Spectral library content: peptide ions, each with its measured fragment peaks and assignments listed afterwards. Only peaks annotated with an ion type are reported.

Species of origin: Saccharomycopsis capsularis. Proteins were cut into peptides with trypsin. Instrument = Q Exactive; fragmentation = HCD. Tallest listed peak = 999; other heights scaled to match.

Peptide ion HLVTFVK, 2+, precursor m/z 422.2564
    110.0710 = 999 immonium H
    120.0803 = 456 immonium F
    129.1017 = 811 y1-H2O
    130.0855 = 505 y1-NH3
    147.1119 = 523 y1
    223.1542 = 353 a2
    246.1806 = 99 y2
    249.1224 = 58 internal TF
    251.1490 = 389 b2
    330.1792 = 51 internal VTF-H2O
    332.2055 = 66 b3-H2O
    348.1906 = 44 internal VTF
    350.2148 = 81 b3
    433.2519 = 82 b4-H2O
    451.2655 = 69 b4
    580.3193 = 61 b5-H2O
    598.3301 = 76 b5
Estimated probability: 99%

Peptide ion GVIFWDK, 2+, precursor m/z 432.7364
    120.0808 = 273 immonium F
    129.1022 = 999 a2
    130.0862 = 101 y1-NH3
    147.1126 = 202 y1
    157.0970 = 146 b2
    159.0913 = 194 immonium W
    233.1645 = 139 internal IF-CO
    244.1284 = 36 y2-H2O
    245.1117 = 23 y2-NH3
    261.1596 = 73 internal IF
    262.1393 = 302 y2
    270.1810 = 17 b3
    302.1127 = 40 internal WD
    306.1589 = 55 internal FW-CO
    334.1541 = 53 internal FW
    448.2181 = 262 y3
    449.1794 = 38 internal FWD
    562.2643 = 19 internal IFWD
    595.2855 = 241 y4
    708.3696 = 138 y5
Estimated probability: 98%

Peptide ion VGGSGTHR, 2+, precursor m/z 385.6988
    110.0714 = 128 immonium H
    117.0660 = 24 internal GS-CO
    129.1020 = 133 a2
    145.0606 = 36 internal GS
    157.0967 = 249 b2
    158.0907 = 21 y1-NH3
    175.1185 = 369 y1
    214.1185 = 51 b3
    235.6266 = 58 y4^2
    270.1376 = 102 y5-H2O^2
    279.1422 = 122 y5^2
    295.1500 = 57 y2-NH3
    307.6537 = 106 y6^2
    312.1772 = 94 y2
    327.1589 = 63 y7-H2O^2
    336.1637 = 160 y7^2
    413.2243 = 34 y3
    470.2447 = 148 y4
    540.2499 = 23 y5-NH3
    557.2778 = 85 y5
    614.2979 = 297 y6
    653.3101 = 81 y7-H2O
    671.3200 = 999 y7
Estimated probability: 99%